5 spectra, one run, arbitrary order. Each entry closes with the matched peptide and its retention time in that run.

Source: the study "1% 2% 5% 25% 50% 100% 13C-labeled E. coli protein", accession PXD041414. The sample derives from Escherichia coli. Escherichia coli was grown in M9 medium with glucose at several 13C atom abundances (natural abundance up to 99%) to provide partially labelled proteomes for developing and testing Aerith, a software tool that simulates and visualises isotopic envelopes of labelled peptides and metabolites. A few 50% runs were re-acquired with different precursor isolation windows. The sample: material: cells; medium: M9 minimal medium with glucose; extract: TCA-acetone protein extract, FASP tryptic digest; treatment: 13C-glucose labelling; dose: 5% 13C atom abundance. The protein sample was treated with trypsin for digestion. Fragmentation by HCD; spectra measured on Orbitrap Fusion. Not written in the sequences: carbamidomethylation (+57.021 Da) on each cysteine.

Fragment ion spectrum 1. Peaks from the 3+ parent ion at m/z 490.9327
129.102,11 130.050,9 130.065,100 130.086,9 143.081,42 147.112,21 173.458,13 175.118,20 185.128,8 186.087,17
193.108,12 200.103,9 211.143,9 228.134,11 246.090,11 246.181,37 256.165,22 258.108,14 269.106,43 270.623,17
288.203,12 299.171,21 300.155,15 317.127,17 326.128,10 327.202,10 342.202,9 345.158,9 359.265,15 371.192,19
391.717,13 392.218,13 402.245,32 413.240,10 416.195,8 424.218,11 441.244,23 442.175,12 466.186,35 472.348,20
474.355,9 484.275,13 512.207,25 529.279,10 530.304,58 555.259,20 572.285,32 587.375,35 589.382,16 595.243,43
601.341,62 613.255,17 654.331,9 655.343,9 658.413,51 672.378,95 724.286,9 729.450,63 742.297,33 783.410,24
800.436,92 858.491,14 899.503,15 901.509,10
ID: AALANMVQAAQNLR (prob. 0.99)
Peak assignments: [(143.081, "b(2)"), (175.118, "y(1)"), (256.165, "b(3)"), (288.203, "y(2)"), (299.171, "int(LAN)"), (317.127, "int(ANM)"), (327.202, "b(4)"), (345.158, "int(NMV)"), (402.245, "y(3)"), (416.195, "int(ANMV)"), (424.218, "b(5)-NH3"), (441.244, "b(5)"), (530.304, "y(4)"), (555.259, "b(6)-NH3"), (572.285, "b(6)"), (601.341, "y(5)"), (654.331, "b(7)-NH3"), (672.378, "y(6)"), (783.410, "y(7)-NH3"), (800.436, "y(7)"), (899.503, "y(8)")]
Another precursor seems to contribute: HMGWTEAADLIVK, charge 3, m/z 490.92; its peaks: y(1) 147.112, y(2) 246.181, b(2) 269.106, b(3) 326.128, y(3) 359.265, y(4) 472.348, b(4) 512.207, y(5) 587.375, b(5) 613.255, y(6) 658.413, y(7) 729.450, b(6) 742.297, y(8) 858.491
Elution time: 60.9 minutes

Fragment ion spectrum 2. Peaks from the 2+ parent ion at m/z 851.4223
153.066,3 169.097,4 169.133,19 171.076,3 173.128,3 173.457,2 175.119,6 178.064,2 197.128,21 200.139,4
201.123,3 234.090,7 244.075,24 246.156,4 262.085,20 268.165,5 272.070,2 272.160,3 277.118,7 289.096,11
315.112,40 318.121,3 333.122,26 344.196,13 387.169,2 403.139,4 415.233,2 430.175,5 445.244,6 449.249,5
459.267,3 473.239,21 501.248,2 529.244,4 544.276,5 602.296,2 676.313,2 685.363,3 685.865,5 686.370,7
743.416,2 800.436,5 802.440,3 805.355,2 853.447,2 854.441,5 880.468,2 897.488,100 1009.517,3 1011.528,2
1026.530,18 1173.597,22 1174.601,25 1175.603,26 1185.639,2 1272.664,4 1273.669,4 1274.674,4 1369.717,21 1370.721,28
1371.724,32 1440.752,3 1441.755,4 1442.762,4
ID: CTAPVFEPGGGGINVAR (prob. 0.99)
Peak assignments: [(169.097, "int(AP)"), (169.133, "int(PV-CO)"), (175.119, "y(1)"), (197.128, "int(PV)"), (234.090, "a(2)"), (244.075, "b(2)-H2O"), (246.156, "y(2)"), (262.085, "b(2)"), (268.165, "int(APV)"), (277.118, "int(FE)"), (315.112, "b(3)-H2O"), (333.122, "b(3)"), (344.196, "int(PVF)"), (415.233, "int(APVF)"), (430.175, "b(4)"), (449.249, "y(10) 2+"), (459.267, "y(4)"), (473.239, "int(PVFE)"), (501.248, "a(5)"), (529.244, "b(5)"), (676.313, "b(6)"), (685.363, "y(14) 2+"), (685.865, "y(14) 2+ iso1"), (686.370, "y(14) 2+ iso2"), (743.416, "y(8)"), (800.436, "y(9)"), (805.355, "b(7)"), (880.468, "y(10)-NH3"), (897.488, "y(10)"), (1026.530, "y(11)"), (1173.597, "y(12)"), (1174.601, "y(12) iso1"), (1175.603, "y(12) iso2"), (1272.664, "y(13)"), (1273.669, "y(13) iso1"), (1274.674, "y(13) iso2"), (1369.717, "y(14)"), (1370.721, "y(14) iso1"), (1371.724, "y(14) iso2"), (1440.752, "y(15)"), (1441.755, "y(15) iso1"), (1442.762, "y(15) iso2")]
Elution time: 44.9 minutes

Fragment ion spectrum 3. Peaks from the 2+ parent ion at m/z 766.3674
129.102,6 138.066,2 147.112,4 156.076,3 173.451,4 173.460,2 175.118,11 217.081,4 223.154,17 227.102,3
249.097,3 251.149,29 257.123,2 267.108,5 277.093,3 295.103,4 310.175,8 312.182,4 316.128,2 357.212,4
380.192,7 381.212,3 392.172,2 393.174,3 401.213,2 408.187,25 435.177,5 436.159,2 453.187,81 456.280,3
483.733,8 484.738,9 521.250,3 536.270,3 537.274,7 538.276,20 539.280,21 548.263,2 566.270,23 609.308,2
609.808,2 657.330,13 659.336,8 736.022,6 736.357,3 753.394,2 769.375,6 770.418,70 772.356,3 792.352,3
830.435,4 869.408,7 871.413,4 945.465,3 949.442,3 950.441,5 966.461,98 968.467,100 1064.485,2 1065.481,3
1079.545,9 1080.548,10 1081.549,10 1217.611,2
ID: WEHLPPDQQPER (prob. 0.99)
Peak assignments: [(175.118, "y(1)"), (316.128, "b(2)"), (380.192, "int(EHL)"), (401.213, "y(3)"), (435.177, "b(3)-H2O"), (453.187, "b(3)"), (483.733, "y(8) 2+"), (538.276, "a(4)"), (548.263, "b(4)-H2O"), (566.270, "b(4)"), (657.330, "y(5)"), (772.356, "y(6)"), (869.408, "y(7)"), (949.442, "y(8)-NH3"), (966.461, "y(8)"), (1079.545, "y(9)"), (1080.548, "y(9) iso1"), (1081.549, "y(9) iso2")]
Elution time: 19.8 minutes

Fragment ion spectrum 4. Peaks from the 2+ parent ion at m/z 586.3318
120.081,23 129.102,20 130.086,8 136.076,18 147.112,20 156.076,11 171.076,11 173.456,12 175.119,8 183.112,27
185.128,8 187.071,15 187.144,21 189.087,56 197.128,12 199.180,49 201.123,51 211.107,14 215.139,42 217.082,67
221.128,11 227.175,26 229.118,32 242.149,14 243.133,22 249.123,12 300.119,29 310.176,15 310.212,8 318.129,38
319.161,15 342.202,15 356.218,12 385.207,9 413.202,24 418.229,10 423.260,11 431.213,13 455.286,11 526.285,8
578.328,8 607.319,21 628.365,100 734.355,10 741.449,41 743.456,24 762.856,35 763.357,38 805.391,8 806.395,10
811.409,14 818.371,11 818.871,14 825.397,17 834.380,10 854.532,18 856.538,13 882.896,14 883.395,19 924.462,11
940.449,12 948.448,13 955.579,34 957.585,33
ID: SETLLPLVGDK (prob. 0.99)
Peak assignments: [(129.102, "y(1)-H2O"), (130.086, "y(1)-NH3"), (147.112, "y(1)"), (189.087, "a(2)"), (217.082, "b(2)"), (300.119, "b(3)-H2O"), (310.212, "int(PLV)"), (318.129, "b(3)"), (319.161, "y(3)"), (385.207, "int(LVGD)"), (413.202, "b(4)-H2O"), (418.229, "y(4)"), (431.213, "b(4)"), (526.285, "b(5)-H2O"), (628.365, "y(6)"), (741.449, "y(7)"), (854.532, "y(8)"), (955.579, "y(9)")]
Elution time: 52.1 minutes

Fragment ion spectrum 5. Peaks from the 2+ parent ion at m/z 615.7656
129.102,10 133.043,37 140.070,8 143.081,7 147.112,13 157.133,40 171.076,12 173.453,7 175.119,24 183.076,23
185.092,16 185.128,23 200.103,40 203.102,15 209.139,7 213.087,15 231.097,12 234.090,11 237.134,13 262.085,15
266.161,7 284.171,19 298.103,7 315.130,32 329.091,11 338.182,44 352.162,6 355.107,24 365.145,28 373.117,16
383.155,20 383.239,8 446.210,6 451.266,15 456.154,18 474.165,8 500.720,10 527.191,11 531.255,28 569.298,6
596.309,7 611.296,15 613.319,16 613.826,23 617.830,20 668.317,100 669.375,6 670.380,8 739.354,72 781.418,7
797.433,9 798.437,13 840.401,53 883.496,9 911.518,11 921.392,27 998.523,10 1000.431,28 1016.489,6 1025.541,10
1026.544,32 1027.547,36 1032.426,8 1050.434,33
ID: ETCTAGCIYR (prob. 0.99)
Peak assignments: [(133.043, "C(cam) immonium"), (175.119, "y(1)"), (203.102, "a(2)"), (213.087, "b(2)-H2O"), (231.097, "b(2)"), (338.182, "y(2)"), (373.117, "b(3)-H2O"), (451.266, "y(3)"), (474.165, "b(4)-H2O"), (500.720, "y(8) 2+"), (611.296, "y(4)"), (668.317, "y(5)"), (739.354, "y(6)"), (840.401, "y(7)"), (1000.431, "y(8)")]
Elution time: 15.4 minutes